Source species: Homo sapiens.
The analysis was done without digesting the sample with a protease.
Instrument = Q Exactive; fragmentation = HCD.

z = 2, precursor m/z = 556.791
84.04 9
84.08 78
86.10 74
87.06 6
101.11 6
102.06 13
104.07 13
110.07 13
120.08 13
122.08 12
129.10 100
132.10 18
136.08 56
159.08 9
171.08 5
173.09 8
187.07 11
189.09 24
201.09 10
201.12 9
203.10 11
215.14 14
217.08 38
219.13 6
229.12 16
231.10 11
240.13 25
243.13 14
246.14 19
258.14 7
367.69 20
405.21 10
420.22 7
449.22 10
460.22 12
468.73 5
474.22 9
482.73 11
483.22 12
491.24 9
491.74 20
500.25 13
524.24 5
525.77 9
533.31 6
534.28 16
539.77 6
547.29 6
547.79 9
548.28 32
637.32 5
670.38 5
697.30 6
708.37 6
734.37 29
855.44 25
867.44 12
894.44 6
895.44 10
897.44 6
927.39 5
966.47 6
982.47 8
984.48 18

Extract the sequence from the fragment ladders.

Precursor m/z 556.791 at 2+ works out to 1111.567 Da neutral mass.

y-ion ladder, read starting at the C-terminus, from H2O plus a proton (19.018):
y1 132.10: +113.08 = L/I
y2 246.14: +114.04 = N
y ion 708.37: +462.23 = residues left unassigned
y ion 855.44: +147.07 = F
y ion 984.48: +129.04 = E
From: last y ion; to: whole peptide (MH+); difference: 128.09 = K

In the b series, reading runs from the N-terminus and begins at a proton (1.007):
b2 258.14: +257.13 = perhaps A + W, or E + K, or R + T (order unknown)
b3 405.21: +147.07 = F
b4 533.31: +128.10 = K
b ion 867.44: +334.13 = residues left unassigned
Taking water and the last b ion from MH+ leaves 227.12 = perhaps A + R, or L/I + N, or Q + V (order unknown)

Result: KEFK<gap 334.13>NL, incomplete where a mass is shown. I and L are not distinguished.

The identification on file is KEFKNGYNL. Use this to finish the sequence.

334.13 = NGY (calculated 334.128)
Whole peptide: calculated 1111.566 Da, measured 1111.567.

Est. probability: 99%
Peak assignments:
84.04,Imm-E-H2O
84.08,Imm-K-NH3
86.10,Imm-L/I
87.06,Imm-N
101.11,a1
102.06,Imm-E
120.08,Imm-F
132.10,y1
136.08,Imm-Y
229.12,y2-NH3
240.13,b2-H2O
246.14,y2
258.14,b2
405.21,b3
482.73,b8-NH3²⁺
491.24,b8²⁺
533.31,b4
547.79,parent-H2O²⁺
548.28,parent-NH3²⁺
708.37,y6
855.44,y7
867.44,b7
966.47,y8-H2O
984.48,y8